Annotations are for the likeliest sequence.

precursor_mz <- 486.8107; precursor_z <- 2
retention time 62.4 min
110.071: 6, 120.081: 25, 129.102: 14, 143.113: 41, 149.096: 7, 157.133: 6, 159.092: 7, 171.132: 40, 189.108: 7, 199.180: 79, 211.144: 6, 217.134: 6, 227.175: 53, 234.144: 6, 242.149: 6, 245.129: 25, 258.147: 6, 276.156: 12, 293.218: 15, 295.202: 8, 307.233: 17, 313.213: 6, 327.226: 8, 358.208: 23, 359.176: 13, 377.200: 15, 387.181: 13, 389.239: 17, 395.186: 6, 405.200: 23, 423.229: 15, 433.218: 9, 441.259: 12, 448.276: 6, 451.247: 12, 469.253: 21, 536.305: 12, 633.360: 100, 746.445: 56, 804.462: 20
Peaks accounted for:
y2 +EK 276.156
y3 +L 389.239
y4 +F 536.305
y5 +P 633.360
y6 +L 746.445
b2 +LL 227.175
y1-18 129.102
y2-18 258.147
a2 199.180
internal-LP 211.144
internal-PF-28 217.134
internal-PF 245.129
imm(F) 120.081
Top candidate: LLLPFLEK (prob. 99%)
Elemental formula: C49H81N9O11 | Calculated mass: 971.6056 Da | Mass error: +1.3 ppm | Share of listed intensity explained: 53%

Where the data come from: The protease here was trypsin.